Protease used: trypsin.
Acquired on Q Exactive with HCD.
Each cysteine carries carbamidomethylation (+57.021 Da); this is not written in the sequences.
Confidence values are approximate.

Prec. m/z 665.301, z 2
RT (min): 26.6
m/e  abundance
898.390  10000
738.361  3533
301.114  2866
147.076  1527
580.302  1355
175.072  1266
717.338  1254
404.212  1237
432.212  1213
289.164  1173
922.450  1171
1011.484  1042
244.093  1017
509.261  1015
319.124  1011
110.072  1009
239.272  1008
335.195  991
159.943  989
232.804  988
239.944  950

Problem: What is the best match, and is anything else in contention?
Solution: SSSGICGTASSTSK
Match confidence: almost certain
Alternative assignments: none

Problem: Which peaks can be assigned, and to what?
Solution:
147.076,a_2
175.072,b_2
244.093,b_3-H2O
301.114,b_4-H2O
319.124,b_4
335.195,y_3
404.212,y_4-H2O
432.212,b_5
509.261,y_5
580.302,y_6
738.361,y_8
898.390,y_9
1011.484,y_10